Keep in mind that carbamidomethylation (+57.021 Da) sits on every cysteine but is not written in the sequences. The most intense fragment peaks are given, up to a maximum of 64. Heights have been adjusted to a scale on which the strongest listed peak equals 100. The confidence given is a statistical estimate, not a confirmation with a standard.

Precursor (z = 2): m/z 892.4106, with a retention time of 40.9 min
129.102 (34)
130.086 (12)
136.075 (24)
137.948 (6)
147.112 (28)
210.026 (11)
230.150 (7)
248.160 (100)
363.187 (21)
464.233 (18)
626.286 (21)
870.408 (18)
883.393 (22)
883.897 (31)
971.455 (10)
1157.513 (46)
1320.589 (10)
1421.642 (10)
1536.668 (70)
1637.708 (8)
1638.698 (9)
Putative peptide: [Gln->pyro-Glu]-QAGTERPFTGEYTDTK, high
Mods: cyclisation to pyroglutamate on the N-terminus
Backbone bonds with an ion: 8 of 15
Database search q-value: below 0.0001
Protein match: peptide-methionine (R)-S-oxide reductase (RAM_13475, A0A9R0NV87)
Organism: Amycolatopsis mediterranei
Interpreted peaks:
y1-H2O 129.102
y1-NH3 130.086
imm. Y 136.075
y1 147.112
y2-H2O 230.150
y2 248.160
y3 363.187
y4 464.233
b6 626.286
b8 870.408
prec-H2O(2+) 883.393
prec-NH3(2+) 883.897
b9 971.455
b11 1157.513
b12 1320.589
b13 1421.642
b14 1536.668
b15 1637.708
b15 M+1 1638.698

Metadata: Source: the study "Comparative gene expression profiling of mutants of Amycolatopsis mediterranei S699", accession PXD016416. The sample material stems from Amycolatopsis mediterranei S699. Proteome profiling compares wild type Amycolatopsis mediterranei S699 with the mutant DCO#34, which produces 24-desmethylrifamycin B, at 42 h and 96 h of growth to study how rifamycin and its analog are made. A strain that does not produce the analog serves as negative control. Cleavage enzyme: trypsin. The mass spectrometer was Q Exactive.